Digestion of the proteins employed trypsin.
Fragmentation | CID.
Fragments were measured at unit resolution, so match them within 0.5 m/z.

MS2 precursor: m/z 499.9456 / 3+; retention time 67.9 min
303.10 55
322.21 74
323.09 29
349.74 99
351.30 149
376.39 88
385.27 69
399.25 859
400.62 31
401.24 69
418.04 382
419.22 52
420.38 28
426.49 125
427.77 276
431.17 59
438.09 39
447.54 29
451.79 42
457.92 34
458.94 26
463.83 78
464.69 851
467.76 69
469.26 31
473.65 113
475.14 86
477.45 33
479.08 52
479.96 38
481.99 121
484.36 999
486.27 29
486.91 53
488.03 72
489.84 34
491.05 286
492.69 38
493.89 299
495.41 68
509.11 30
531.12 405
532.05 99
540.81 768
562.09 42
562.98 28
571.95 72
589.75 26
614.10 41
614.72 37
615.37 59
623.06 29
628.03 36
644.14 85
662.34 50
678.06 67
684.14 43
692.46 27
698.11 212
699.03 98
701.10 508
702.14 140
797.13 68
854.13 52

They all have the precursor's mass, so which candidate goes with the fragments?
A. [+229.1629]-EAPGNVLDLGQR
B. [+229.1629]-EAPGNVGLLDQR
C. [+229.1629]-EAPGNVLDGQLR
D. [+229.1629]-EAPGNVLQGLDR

The answer is B, [+229.1629]-EAPGNVGLLDQR.

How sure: almost certain
Annotated peaks: y3 (418.04), y4 (531.12), y5 (644.14), y6 (701.10), y6++ (351.30), y7++ (400.62), b5 (698.11), b6++ (399.25), b7++ (427.77), b8++ (484.36), b9++ (540.81), b3-H2O (509.11), b8-H2O++ (475.14), precursor-H2O+++ (493.89), y3 13C (419.22), y4 13C (532.05), b5 13C (699.03), y6 13C (702.14)